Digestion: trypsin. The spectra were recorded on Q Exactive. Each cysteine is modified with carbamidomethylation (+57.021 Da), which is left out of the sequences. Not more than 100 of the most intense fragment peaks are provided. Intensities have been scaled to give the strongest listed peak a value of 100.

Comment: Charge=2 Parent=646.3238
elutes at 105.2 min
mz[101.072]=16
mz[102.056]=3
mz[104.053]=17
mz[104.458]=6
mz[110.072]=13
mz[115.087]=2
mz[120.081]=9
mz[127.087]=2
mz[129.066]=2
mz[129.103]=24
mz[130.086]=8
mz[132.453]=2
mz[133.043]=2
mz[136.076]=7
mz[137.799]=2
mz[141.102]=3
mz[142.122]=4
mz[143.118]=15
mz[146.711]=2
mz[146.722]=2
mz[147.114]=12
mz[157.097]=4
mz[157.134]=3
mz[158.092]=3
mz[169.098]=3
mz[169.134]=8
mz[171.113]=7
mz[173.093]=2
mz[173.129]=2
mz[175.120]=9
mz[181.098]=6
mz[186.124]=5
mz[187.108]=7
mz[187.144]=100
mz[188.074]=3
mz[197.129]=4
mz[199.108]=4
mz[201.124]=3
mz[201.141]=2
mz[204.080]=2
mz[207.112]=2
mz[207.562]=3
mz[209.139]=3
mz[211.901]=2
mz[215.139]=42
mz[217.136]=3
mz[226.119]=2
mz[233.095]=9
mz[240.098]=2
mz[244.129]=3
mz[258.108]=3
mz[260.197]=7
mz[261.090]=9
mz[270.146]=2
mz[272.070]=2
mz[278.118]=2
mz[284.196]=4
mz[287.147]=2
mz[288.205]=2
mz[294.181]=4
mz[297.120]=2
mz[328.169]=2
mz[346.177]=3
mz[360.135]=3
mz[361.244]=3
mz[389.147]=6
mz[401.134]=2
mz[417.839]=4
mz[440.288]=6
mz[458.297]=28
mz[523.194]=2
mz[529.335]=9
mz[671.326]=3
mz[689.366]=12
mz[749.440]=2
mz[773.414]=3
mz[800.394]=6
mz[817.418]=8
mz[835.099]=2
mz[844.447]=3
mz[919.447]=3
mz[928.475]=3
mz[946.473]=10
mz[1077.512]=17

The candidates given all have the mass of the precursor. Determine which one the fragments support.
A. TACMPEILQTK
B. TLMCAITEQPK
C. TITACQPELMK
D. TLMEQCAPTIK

Candidate D: TLMEQCAPTIK.

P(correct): 99%
Marked peaks:
101.07	immonium Q
102.06	immonium E
104.05	immonium M
129.10	y1-H2O
130.09	y1-NH3
133.04	immonium C(cam)
141.10	internal AP-CO
147.11	y1
169.10	internal AP
171.11	internal PT-CO
181.10	internal PT-H2O
187.14	a2
197.13	b2-H2O
199.11	internal PT
215.14	b2
233.10	internal ME-CO
240.10	internal EQ-H2O
258.11	internal EQ
260.20	y2
261.09	internal ME
270.15	internal APT
328.17	b3-H2O
346.18	b3
360.14	internal QCA
361.24	y3
389.15	internal MEQ
440.29	y4-H2O
458.30	y4
529.34	y5
689.37	y6
800.39	y7-NH3
817.42	y7
946.47	y8
1077.51	y9